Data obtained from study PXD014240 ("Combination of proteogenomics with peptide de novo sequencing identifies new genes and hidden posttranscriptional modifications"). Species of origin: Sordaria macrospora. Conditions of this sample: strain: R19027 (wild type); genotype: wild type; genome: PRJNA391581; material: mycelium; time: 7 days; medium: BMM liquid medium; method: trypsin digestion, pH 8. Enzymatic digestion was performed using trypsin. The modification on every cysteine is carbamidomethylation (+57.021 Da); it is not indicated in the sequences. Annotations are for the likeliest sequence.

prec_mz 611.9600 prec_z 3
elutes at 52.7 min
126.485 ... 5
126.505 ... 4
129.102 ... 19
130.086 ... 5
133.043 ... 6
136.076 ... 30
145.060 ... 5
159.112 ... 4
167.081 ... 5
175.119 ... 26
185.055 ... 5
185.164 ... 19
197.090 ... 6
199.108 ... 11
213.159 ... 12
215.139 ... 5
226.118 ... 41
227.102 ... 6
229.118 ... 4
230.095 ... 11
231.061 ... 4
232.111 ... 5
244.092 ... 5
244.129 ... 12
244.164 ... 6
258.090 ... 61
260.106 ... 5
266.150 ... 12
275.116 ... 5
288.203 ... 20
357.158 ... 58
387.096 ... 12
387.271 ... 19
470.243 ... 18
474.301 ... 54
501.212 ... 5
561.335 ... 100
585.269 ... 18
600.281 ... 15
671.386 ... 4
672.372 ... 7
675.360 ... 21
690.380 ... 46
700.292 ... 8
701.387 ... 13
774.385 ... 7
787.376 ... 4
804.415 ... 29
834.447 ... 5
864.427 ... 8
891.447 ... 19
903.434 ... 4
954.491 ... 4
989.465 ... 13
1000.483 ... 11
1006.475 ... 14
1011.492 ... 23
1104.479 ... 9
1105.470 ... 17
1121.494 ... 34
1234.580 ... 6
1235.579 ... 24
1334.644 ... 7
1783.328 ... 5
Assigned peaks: 561.335 (y5); 258.090 (PC internal); 357.158 (VPC internal); 474.301 (y4); 690.380 (y6); 226.118 (b3-H2O); 1121.494 (y10); 804.415 (y7); 175.119 (y1); 288.203 (y2); 387.271 (y3); 185.164 (VI-CO internal); 891.447 (y8); 470.243 (PCVI internal); 585.269 (PCVID internal); 600.281 (b6); 1006.475 (y9); 989.465 (y9-NH3); 213.159 (VI internal); 244.129 (b3); 230.095 (PC-CO internal); 1104.479 (y10-NH3); 700.292 (PCVIDD internal); 672.372 (y6-H2O); 133.043 (immonium C(cam)); 1234.580 (y11); 232.111 (CV-CO internal); 244.092 (NE internal); 145.060 (b2); 260.106 (CV internal); 501.212 (b5); 231.061 (DD internal); 229.118 (ID internal)
Proposed peptides:
1) SGVPCVIDDSNESSVLR - secure
Molecular formula: C74H124N22O30S
Theoretical neutral mass: 1832.8574 Da
Error: +0.4 ppm
Matched intensity: 70%
Cleavages seen: 14 of 16
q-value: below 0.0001
Protein: dihydrofolate synthase (SMACR_04026, A0A8S8ZKG6)
Organism: Sordaria macrospora